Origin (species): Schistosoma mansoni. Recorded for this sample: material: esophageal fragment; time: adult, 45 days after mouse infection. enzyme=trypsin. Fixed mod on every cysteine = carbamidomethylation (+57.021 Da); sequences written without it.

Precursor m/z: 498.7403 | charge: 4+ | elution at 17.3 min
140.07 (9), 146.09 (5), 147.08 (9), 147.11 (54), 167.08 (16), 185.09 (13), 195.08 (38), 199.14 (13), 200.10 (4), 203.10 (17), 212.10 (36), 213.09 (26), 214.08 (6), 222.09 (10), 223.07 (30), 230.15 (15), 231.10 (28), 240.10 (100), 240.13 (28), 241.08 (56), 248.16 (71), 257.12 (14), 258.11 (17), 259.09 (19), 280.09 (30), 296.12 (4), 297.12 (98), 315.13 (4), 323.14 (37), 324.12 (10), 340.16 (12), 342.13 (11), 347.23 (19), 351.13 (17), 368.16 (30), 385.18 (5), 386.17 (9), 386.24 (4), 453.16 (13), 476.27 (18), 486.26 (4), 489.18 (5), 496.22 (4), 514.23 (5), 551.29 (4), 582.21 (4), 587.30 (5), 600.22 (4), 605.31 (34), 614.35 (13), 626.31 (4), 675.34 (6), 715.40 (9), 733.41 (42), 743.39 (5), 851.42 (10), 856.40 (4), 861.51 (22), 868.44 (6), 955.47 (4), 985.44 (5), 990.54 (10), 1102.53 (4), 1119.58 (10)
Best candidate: EQGAQETEEEKKEEVTK
Conf.: 99%
Formula: C81H134N22O36; Theoretical neutral mass: 1990.9331 Da; Error: -0.5 ppm; Cleavages seen: 14 of 16; Measured neutral mass: 1990.932 Da
Peak labels: 147.11 [y1] | 200.10 [int. AQ] | 203.10 [int. ET-CO] | 213.09 [int. ET-H2O] | 230.15 [y2-H2O] | 231.10 [int. ET] | 240.10 [b2-H2O] | 241.08 [b2-NH3] | 248.16 [y2] | 257.12 [int. QGA] | 258.11 [b2] | 259.09 [int. EE] | 297.12 [b3-H2O] | 315.13 [b3] | 347.23 [y3] | 368.16 [b4-H2O] | 385.18 [int. QGAQ] | 386.17 [b4] | 386.24 [int. EKK] | 476.27 [y4] | 486.26 [int. KEEV] | 489.18 [int. ETEE] | 496.22 [b5-H2O] | 514.23 [b5] | 551.29 [y9-H2O++] | 587.30 [y5-H2O] | 605.31 [y5] | 675.34 [y11++] | 715.40 [y6-H2O] | 733.41 [y6] | 861.51 [y7] | 990.54 [y8] | 1119.58 [y9]